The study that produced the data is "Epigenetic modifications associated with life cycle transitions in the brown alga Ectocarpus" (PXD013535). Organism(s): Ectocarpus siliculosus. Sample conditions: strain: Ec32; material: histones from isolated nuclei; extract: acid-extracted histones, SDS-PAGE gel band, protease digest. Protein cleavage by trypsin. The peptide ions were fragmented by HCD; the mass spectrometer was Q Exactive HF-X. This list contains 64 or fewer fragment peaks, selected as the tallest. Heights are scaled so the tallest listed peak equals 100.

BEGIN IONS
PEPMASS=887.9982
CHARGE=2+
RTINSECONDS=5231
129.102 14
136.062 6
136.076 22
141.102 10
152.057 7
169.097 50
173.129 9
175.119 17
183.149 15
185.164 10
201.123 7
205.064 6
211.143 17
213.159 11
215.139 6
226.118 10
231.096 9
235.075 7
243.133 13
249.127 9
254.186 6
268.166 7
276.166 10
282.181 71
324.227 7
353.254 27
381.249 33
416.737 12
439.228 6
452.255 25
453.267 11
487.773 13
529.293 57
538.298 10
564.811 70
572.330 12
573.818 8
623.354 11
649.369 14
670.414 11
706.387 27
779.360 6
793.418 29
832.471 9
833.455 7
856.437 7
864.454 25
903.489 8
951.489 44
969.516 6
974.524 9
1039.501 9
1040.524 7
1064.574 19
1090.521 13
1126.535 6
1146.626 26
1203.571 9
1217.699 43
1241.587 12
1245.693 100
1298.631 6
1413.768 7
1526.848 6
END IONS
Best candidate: RYAVASALAATAVPALVM (75%)
Neutral mass: 1773.982 Da
Fragment matches:
b13	1245.693
PAL internal	282.181
b12-H2O^2	564.811
b11-H2O^2	529.293
a13	1217.699
VPAL internal	381.249
b12	1146.626
b9^2	452.255
Y immonium	136.076
b10^2	487.773
b13^2	623.354
b11^2	538.298
y2	249.127
b8	832.471
b10	974.524
b12^2	573.818
b9	903.489
b15	1413.768
AVP internal	268.166
b16	1526.848